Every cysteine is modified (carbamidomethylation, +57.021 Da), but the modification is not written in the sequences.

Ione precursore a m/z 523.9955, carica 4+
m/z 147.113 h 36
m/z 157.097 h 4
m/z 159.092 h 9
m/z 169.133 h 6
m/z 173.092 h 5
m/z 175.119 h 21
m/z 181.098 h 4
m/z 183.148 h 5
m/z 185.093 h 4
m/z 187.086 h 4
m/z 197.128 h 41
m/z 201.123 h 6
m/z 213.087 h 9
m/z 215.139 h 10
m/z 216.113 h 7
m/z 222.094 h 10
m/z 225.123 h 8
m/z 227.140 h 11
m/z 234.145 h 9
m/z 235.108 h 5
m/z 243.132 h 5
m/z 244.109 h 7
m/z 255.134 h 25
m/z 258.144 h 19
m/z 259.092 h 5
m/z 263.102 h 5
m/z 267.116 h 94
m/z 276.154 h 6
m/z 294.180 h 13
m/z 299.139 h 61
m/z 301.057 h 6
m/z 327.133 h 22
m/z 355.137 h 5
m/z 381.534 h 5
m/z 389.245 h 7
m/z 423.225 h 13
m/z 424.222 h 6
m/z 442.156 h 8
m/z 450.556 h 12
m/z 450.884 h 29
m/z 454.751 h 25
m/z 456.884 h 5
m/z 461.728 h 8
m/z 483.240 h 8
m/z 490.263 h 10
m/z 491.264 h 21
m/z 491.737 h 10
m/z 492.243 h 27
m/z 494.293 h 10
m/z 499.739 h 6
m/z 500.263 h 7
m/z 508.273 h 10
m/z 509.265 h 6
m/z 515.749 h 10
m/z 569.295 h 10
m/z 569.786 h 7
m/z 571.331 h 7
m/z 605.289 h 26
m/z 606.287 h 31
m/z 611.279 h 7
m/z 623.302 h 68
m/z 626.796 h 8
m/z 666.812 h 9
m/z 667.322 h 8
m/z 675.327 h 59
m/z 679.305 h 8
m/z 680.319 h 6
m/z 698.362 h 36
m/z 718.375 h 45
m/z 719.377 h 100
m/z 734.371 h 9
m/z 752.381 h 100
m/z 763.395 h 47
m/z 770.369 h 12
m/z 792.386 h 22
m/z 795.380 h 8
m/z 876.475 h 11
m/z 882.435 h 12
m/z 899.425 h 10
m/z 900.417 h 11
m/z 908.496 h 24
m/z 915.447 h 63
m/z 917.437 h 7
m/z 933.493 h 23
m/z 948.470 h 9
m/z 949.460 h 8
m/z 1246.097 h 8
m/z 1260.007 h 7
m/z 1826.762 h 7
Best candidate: ELEGWEPDDNPIEEHRK (0.90)
PTMs: none
Calculated monoisotopic mass: 2091.9498 Da
Matched intensity: 17%
Backbone bonds with an ion: 8 of 16
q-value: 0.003
Source protein: Baculoviral IAP repeat-containing protein 5 (Birc5, O70201)
Location: 63-79
Species: Mus musculus
Observed mass: 2091.953 Da
Marked peaks: [(675.327, "y11 2+"), (698.362, "y5"), (147.113, "y1"), (454.751, "y7 2+"), (908.496, "y7"), (450.556, "y11 3+"), (215.139, "a2"), (569.295, "y9 2+"), (491.737, "y16 4+"), (666.812, "y11-NH3 2+"), (159.092, "immonium W"), (626.796, "y10 2+"), (225.123, "b2-H2O"), (276.154, "y4-H2O 2+"), (243.132, "b2")]

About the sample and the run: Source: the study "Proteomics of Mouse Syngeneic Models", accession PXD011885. The biological source of the sample is Mus musculus. Sample conditions: strain: EMT6; tumor type: breast cancer; extract: membrane-enriched fraction. Proteins were cut into peptides with trypsin. Instrument: Q Exactive; fragmentation: HCD.